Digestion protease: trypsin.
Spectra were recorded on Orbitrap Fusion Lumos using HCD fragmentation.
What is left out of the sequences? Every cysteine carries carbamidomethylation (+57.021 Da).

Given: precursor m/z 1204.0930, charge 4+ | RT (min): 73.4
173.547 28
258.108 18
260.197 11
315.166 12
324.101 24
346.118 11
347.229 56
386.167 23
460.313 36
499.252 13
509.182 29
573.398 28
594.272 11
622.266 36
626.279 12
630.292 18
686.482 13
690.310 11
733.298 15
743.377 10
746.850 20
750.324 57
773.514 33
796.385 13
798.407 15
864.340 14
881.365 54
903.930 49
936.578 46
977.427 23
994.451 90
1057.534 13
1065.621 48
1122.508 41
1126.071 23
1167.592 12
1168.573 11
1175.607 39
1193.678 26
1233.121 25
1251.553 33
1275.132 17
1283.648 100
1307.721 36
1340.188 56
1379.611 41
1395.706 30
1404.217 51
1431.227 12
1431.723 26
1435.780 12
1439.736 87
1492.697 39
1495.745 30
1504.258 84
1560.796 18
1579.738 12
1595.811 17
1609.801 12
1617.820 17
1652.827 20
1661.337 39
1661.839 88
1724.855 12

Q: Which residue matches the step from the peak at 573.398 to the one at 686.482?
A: The distance between the peaks is 113.084, which fits the residue mass of leucine or isoleucine (L/I), 113.084.

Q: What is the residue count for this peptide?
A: A total of 40 residues.

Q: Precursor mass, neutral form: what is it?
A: Computed: 4812.343 Da. Method: (m/z − 1.00728) × 4.

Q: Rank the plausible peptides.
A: YCGQLQMIQEQISNLEAQITDVRQEIECQNQEYSLLLSIK 99%

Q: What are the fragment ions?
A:
260.20	y2
347.23	y3
460.31	y4
573.40	y5
686.48	y6
773.51	y7
936.58	y8
1065.62	y9
1193.68	y10
1307.72	y11
1435.78	y12
1595.81	y13
798.41	y13^2
1724.86	y14
1126.07	y18^2
1175.61	y19^2
1233.12	y20^2
1283.65	y21^2
1340.19	y22^2
1404.22	y23^2
1439.74	y24^2
1504.26	y25^2
1560.80	y26^2
1617.82	y27^2
1661.34	y28^2
324.10	b2
509.18	b4
622.27	b5
750.32	b6
881.37	b7
994.45	b8
1122.51	b9
1251.55	b10
1379.61	b11
1492.70	b12
1579.74	b13
1275.13	y21-NH3^2
1395.71	y23-NH3^2
1431.23	y24-NH3^2
1495.75	y25-NH3^2
1652.83	y28-NH3^2
733.30	b6-NH3
864.34	b7-NH3
977.43	b8-NH3
594.27	a5
258.11	internal-QE
315.17	internal-ISN
346.12	internal-CGQ
386.17	internal-QEQ
499.25	internal-IQEQ
1431.72	y24-NH3^2+i
1661.84	y28^2+i